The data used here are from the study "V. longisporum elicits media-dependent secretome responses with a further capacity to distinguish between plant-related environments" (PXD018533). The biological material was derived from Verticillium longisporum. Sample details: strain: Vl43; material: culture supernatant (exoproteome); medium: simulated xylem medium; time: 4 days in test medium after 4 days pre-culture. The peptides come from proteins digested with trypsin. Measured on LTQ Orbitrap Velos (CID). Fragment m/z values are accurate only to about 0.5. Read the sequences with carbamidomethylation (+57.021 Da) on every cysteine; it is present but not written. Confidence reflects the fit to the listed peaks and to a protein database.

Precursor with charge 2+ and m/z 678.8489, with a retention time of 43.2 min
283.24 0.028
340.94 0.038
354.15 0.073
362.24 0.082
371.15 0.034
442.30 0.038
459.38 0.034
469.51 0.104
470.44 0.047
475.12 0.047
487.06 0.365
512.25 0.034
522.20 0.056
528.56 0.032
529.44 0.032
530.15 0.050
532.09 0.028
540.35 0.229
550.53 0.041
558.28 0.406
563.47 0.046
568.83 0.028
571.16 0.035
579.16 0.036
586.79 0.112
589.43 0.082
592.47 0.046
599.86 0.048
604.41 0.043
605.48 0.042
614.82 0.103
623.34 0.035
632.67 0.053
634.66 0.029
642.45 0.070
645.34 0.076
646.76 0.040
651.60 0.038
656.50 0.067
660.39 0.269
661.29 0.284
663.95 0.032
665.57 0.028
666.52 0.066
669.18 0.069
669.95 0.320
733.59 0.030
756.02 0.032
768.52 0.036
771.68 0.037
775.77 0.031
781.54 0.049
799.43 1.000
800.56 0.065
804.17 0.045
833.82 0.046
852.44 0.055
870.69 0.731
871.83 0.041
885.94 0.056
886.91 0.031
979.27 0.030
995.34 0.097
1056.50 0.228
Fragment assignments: 362.24 is y4; 589.43 is y6; 799.43 is y8; 870.69 is y9; 1056.50 is y10; 586.79 is y11^2; 614.82 is y12^2; 487.06 is b5; 558.28 is b6; 768.52 is b8; 995.34 is b10; 781.54 is y8-H2O; 852.44 is y9-H2O; 283.24 is b4-H2O; 540.35 is b6-H2O; 530.15 is a6; 669.95 is precursor-H2O^2; 800.56 is y8 13C; 871.83 is y9 13C
Leading candidate: GAGN[Deamidated]WAPINIGTGK 0.95
Modified residues: deamidation on N4; Elemental formula: C60H93N17O19; Calculated monoisotopic mass: 1355.6834 Da; Precursor error: -0.1 ppm; Explained intensity: 62%; Cleavages seen: 7 of 13; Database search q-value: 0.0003